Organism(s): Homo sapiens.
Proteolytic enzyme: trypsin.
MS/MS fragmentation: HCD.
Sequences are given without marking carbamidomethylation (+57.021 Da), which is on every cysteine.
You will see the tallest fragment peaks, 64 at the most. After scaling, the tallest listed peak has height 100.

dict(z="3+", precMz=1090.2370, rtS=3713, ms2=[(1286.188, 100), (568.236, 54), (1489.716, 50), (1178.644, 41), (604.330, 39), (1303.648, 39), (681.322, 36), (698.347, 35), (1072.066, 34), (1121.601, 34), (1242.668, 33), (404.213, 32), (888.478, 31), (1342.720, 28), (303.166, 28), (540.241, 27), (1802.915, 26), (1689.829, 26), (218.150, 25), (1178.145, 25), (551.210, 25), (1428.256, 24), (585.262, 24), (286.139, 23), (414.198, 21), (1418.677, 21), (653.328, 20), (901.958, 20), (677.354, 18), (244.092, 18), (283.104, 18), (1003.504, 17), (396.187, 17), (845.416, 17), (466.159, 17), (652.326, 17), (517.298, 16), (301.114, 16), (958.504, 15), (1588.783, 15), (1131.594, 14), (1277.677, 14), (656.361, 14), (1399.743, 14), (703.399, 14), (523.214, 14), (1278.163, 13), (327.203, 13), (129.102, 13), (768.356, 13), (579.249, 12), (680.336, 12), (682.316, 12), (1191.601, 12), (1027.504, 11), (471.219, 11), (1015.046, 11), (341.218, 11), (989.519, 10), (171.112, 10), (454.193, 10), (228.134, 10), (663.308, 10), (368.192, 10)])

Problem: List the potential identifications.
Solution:
  LGDQGNLSELVNLILTVADGDKDGQVSLGEAK, 99%

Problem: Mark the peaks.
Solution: 129.10 (y1-18) | 171.11 (b2) | 218.15 (y2) | 228.13 (internal NL) | 244.09 (internal DQ) | 286.14 (b3) | 301.11 (internal GDQ) | 327.20 (internal LVN) | 341.22 (internal NLI) | 396.19 (b4-18) | 404.21 (y4) | 414.20 (b4) | 454.19 (b5-17) | 471.22 (b5) | 517.30 (y5) | 568.24 (b6-17) | 585.26 (b6) | 604.33 (y6) | 652.33 (y13^2) | 680.34 (b7-18) | 681.32 (b7-17) | 698.35 (b7) | 703.40 (y7) | 768.36 (b8-17) | 845.42 (y17^2) | 888.48 (y9) | 901.96 (y18^2) | 958.50 (y19^2) | 1003.50 (y10) | 1015.05 (y20^2) | 1027.50 (b10) | 1072.07 (y21^2) | 1121.60 (y22^2) | 1131.59 (y11) | 1178.15 (y23^2) | 1178.64 (y23^2 isotope) | 1242.67 (y24^2) | 1277.68 (y25-17^2) | 1286.19 (y25^2) | 1303.65 (y13) | 1342.72 (y26^2) | 1399.74 (y27^2) | 1418.68 (y14) | 1428.26 (y28^2) | 1489.72 (y15) | 1588.78 (y16) | 1689.83 (y17) | 1802.92 (y18)

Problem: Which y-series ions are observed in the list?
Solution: y2, y4, y5, y6, y7, y9, y10, y11, y13, y14, y15, y16, y17, y18, y19, y20, y21, y22, y23, y24, y25, y26, y27 and y28.

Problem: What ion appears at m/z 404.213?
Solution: The ion y4 accounts for m/z 404.213: the last 4 residues (GEAK), charge 1+.

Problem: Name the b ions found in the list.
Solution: b2, b3, b4, b5, b6, b7 and b10.